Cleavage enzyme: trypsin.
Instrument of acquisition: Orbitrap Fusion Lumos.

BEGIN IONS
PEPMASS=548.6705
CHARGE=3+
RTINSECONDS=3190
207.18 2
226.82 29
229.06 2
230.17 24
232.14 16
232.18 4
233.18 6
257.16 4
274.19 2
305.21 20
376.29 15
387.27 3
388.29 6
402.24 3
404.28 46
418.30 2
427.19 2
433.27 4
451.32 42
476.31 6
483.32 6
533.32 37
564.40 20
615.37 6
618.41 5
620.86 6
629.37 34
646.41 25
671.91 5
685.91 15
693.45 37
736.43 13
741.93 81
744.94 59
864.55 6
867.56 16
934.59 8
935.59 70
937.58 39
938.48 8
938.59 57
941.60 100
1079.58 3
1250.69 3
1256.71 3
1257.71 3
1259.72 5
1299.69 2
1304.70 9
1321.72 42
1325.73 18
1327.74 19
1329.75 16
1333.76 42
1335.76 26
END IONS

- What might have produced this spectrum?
  [+304.2071]-VEK[+304.2071]EYIVR (95%)

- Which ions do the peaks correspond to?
  - b1, 404.28
- b2, 533.32
- b5++, 629.37
- tag ion, 305.21
- b6++, 685.91
- a1, 376.29
- b3++, 483.32
- y7++, 620.86
- y2-NH3, 257.16
- y3, 387.27
- y2, 274.19

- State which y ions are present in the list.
  y2, y3 and y7.

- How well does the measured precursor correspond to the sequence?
  From the calculated m/z, 548.6707, an error of -0.4 ppm follows.